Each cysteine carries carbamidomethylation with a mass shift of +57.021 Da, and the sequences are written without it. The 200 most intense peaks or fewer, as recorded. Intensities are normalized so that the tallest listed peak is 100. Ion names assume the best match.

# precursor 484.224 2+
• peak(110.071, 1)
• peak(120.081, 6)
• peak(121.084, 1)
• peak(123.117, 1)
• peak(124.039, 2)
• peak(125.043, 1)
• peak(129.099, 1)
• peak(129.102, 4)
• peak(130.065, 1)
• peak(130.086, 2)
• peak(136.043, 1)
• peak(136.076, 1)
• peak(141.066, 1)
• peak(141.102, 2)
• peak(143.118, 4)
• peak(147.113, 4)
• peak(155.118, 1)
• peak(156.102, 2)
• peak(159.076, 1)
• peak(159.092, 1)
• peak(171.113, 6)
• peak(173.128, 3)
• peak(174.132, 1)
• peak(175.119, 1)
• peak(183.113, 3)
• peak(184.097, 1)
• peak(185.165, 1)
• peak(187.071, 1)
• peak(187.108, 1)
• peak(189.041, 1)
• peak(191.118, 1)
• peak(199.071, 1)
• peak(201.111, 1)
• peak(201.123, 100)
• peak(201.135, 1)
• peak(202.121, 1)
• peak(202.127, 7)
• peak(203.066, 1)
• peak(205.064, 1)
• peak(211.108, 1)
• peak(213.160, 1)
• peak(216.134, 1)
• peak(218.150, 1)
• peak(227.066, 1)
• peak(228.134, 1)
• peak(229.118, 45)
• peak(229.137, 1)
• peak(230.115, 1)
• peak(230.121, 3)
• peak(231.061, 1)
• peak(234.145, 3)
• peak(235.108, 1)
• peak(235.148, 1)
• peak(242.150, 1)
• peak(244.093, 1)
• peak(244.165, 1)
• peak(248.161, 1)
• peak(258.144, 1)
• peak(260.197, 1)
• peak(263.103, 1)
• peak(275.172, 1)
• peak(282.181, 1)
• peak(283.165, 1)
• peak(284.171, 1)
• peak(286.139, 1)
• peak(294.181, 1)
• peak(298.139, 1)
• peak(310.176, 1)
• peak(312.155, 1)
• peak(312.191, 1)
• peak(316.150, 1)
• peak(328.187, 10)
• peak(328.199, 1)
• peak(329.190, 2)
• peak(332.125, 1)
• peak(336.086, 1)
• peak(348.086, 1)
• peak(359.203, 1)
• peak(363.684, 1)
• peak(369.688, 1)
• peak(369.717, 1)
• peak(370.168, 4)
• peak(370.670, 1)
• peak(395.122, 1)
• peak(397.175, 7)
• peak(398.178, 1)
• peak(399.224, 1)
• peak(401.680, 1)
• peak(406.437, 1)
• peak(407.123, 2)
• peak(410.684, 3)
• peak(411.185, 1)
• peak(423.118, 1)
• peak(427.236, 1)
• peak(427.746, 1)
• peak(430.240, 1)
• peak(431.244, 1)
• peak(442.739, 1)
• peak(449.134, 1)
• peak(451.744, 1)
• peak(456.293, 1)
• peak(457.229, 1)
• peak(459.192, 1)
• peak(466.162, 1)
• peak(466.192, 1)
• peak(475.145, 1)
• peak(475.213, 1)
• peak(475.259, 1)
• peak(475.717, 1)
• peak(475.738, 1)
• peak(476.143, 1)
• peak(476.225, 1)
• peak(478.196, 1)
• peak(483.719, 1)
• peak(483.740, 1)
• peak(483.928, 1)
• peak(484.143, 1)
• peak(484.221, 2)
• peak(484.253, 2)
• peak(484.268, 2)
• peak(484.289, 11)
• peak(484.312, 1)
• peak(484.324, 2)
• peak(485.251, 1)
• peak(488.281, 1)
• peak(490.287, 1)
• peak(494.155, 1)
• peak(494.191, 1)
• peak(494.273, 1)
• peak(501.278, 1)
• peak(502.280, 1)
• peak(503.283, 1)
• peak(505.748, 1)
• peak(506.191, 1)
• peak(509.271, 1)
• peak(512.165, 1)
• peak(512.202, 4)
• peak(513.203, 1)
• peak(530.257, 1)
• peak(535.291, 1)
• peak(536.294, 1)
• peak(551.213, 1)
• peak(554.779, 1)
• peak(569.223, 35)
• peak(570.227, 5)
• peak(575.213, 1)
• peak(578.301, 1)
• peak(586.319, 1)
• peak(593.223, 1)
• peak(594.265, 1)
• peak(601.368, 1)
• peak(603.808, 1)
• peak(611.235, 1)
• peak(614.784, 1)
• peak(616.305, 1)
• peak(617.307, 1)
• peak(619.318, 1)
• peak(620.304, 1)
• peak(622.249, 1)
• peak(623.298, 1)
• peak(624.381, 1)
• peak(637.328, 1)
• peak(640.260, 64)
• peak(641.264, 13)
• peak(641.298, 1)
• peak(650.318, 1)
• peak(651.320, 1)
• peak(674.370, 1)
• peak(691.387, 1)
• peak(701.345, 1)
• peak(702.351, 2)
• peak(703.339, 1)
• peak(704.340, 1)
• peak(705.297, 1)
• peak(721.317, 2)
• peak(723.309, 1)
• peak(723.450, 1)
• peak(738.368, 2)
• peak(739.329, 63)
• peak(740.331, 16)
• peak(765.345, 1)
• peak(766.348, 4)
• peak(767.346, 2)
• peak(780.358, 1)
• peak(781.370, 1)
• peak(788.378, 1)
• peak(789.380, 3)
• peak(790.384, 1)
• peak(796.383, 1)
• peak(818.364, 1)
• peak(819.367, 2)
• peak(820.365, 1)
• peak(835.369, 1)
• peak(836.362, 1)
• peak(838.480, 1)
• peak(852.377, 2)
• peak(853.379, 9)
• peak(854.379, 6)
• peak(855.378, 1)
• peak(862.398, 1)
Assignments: y1-H2O+ = 129.102; y1-NH3+ = 130.086; int(VA-CO) = 143.118; y1+ = 147.113; int(VA) = 171.113; int(IV-CO) = 185.165; a2+ = 201.123; a2+ iso1 = 202.127; b2-H2O+ = 211.108; int(IV) = 213.160; y2-H2O+ = 216.134; int(VAG) = 228.134; b2+ = 229.118; b2+ iso1 = 230.121; y2+ = 234.145; y2+ iso1 = 235.148; int(AGD) = 244.093; b3-H2O+ = 310.176; b3+ = 328.187; b3+ iso1 = 329.190; int(GDM[Dioxidation]) = 336.086; y7++ = 370.168; y7++ iso1 = 370.670; y3+ = 397.175; y3+ iso1 = 398.178; b4+ = 399.224; int(AGDM[Dioxidation]) = 407.123; int(GDM[Dioxidation]S) = 423.118; precursor++ = 484.221; y4-H2O+ = 494.191; y4+ = 512.202; y4+ iso1 = 513.203; y5-H2O+ = 551.213; y5+ = 569.223; y5+ iso1 = 570.227; y6-H2O+ = 622.249; y6+ = 640.260; y6+ iso1 = 641.264; y7-H2O+ = 721.317; y7+ = 739.329; y7+ iso1 = 740.331
Call: DIVAGDM[Dioxidation]SK
How sure: highly likely, 90%
Modified residues: dioxidation on M7
Molecular formula: C38H66N10O17S
Backbone bonds with an ion: 7 of 8
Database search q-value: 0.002
From protein: Lymphocyte-specific protein 1 (LSP1, P33241)
Protein positions: 285-293
Taxon: Homo sapiens

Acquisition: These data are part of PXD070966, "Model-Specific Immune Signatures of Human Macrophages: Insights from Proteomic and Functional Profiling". In terms of species, the sample is from Homo sapiens. Sample conditions: material: PBMC-derived macrophages; treatment: IFN-gamma; dose: 10 ng/mL; time: 48 h; medium: RPMI-1640 with 5% human serum and M-CSF. The proteins had been digested by trypsin. Fragmentation by HCD; spectra measured on Orbitrap Exploris 480.